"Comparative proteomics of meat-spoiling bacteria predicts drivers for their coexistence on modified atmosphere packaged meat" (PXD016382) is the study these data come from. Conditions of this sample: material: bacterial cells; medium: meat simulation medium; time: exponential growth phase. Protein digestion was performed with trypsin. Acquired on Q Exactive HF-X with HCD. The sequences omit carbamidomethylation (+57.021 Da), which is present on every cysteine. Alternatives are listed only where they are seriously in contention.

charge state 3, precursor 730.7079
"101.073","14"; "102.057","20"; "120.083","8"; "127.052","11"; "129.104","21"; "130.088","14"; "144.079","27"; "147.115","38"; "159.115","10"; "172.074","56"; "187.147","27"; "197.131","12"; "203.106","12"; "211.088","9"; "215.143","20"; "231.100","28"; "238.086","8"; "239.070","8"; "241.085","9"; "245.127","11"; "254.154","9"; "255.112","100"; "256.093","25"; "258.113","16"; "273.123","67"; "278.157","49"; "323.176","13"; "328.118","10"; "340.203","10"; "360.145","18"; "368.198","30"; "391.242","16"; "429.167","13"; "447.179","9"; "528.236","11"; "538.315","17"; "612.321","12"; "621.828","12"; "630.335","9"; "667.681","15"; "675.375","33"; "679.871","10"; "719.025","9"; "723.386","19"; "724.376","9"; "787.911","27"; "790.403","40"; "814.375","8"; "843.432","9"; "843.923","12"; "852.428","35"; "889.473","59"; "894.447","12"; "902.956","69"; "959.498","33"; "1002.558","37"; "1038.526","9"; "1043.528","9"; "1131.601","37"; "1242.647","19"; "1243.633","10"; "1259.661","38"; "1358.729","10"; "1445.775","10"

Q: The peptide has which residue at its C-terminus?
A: K, that is, lysine.

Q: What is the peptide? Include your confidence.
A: NGTLTEESVQEIVDHFIMK, confident

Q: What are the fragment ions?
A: 101.073 is Imm-Q | 102.057 is Imm-E | 120.083 is Imm-F | 129.104 is y1-H2O | 130.088 is y1-NH3 | 144.079 is a2 | 147.115 is y1 | 172.074 is b2 | 187.147 is int. TL-CO | 197.131 is int. TL-H2O | 203.106 is int. TE-CO | 215.143 is int. TL | 231.100 is int. TE | 245.127 is a3 | 255.112 is b3-H2O | 256.093 is b3-NH3 | 258.113 is int. QE | 273.123 is b3 | 278.157 is y2 | 360.145 is int. TEE | 368.198 is b4-H2O | 391.242 is y3 | 447.179 is int. TEES | 538.315 is y4 | 621.828 is y10-NH3++ | 630.335 is y10++ | 675.375 is y5 | 679.871 is y11++ | 723.386 is y12++ | 787.911 is y13++ | 790.403 is y6 | 814.375 is b8-H2O | 843.432 is y14-H2O++ | 843.923 is y14-NH3++ | 852.428 is y14++ | 889.473 is y7 | 894.447 is y15-NH3++ | 902.956 is y15++ | 959.498 is y16++ | 1002.558 is y8 | 1038.526 is y18++ | 1131.601 is y9 | 1242.647 is y10-NH3 | 1259.661 is y10 | 1358.729 is y11 | 1445.775 is y12

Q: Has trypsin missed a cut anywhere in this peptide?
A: Missed sites: 0.